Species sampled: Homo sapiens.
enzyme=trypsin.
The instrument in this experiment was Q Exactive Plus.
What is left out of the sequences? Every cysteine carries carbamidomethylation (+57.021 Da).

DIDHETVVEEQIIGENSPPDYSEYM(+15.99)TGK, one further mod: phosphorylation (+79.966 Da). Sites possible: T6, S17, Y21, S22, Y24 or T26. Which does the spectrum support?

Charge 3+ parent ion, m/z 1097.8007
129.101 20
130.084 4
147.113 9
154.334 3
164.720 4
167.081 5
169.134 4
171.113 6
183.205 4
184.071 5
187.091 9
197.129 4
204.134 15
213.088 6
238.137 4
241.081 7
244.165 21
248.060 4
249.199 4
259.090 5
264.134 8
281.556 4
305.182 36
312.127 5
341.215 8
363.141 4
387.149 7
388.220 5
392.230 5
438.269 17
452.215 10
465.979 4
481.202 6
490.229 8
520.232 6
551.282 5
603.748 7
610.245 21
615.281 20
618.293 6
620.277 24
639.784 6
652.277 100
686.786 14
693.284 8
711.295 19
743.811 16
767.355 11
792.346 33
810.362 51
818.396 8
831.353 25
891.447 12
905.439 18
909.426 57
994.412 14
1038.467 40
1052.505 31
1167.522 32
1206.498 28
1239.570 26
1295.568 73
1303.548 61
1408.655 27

Fits S17, not Y21: y11 2+ at 652.277, y10 at 1206.498 and y11 at 1303.548. A fit to y11 2+ at 652.277, y10 at 1206.498 and y11 at 1303.548 is obtained with S17 and not with S22. The modification must be on S17, not on Y24, to fit y11 2+ at 652.277, y10 at 1206.498 and y11 at 1303.548. The location is S17: DIDHETVVEEQIIGENS(+79.97)PPDYSEYM(+15.99)TGK.

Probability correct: 99%
What each peak is: {"y11 2+": 652.277, "b11": 1295.568, "y11": 1303.548, "b8": 909.426, "b7": 810.362, "b9": 1038.467, "y3": 305.182, "b7-H2O": 792.346, "b10": 1167.522, "y10": 1206.498, "b12": 1408.655, "y7": 831.353, "y11-CH4SO 2+": 620.277, "b5": 610.245, "y5": 615.281, "y1-H2O": 129.101, "b6": 711.295, "y13-H3PO4 2+": 743.811, "y2": 204.134, "y12-H3PO4 2+": 686.786, "y8": 994.412, "y7-CH4SO": 767.355, "y4": 452.215, "y1": 147.113, "b6-H2O": 693.284, "internal-EEQ": 387.149, "y10 2+": 603.748, "internal-EE-H2O": 241.081, "internal-IG": 171.113, "b4": 481.202, "b11-NH3 2+": 639.784, "internal-PD": 213.088, "y5-CH4SO": 551.282, "internal-EE": 259.090, "y4-CH4SO": 388.220, "y1-NH3": 130.084}